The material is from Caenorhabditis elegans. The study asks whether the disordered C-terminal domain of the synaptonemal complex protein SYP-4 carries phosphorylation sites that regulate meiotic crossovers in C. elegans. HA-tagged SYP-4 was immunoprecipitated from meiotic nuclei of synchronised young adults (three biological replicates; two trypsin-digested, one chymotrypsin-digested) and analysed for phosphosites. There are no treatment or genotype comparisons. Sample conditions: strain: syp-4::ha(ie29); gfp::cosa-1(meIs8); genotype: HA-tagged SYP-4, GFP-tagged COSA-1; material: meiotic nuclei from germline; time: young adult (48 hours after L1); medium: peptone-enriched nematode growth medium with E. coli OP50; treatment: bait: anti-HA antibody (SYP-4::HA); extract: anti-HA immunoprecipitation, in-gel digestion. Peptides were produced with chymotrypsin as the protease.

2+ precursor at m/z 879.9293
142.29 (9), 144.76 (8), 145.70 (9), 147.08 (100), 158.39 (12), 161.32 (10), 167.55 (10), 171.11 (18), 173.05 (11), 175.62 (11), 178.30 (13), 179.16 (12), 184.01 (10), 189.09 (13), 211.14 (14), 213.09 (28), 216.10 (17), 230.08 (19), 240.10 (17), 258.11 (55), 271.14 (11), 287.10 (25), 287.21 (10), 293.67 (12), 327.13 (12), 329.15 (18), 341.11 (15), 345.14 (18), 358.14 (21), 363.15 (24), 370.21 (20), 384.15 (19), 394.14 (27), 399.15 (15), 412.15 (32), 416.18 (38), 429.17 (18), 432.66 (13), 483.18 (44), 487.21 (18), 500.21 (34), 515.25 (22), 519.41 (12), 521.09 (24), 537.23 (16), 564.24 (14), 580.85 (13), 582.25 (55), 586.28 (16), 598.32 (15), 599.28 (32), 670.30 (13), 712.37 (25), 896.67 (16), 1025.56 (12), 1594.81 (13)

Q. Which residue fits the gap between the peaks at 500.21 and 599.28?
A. Here the gap is 99.07, a match for valine (V) with its residue mass of 99.07.

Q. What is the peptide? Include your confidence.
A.
* NDGAAAVIVASQEAVSEQ 0.99

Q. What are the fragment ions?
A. y1 147.08; AV internal 171.11; DG internal 173.05; SQ internal 216.10; b2 230.08; y2-H2O 258.11; GAAA internal 271.14; b3 287.10; QEA internal 329.15; b4-NH3 341.11; y3-H2O 345.14; b4 358.14; y3 363.15; b5-NH3 412.15; ASQE internal 416.18; b5 429.17; b6-NH3 483.18; b6 500.21; y5-H2O 515.25; b7-NH3 582.25; b7 599.28; b8 712.37

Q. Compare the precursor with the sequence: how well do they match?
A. The theoretical m/z is 879.9289, which gives an error of +0.5 ppm.

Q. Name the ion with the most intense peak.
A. Assignment for m/z 147.08: y1, i.e. the last residue (Q), charge 1+.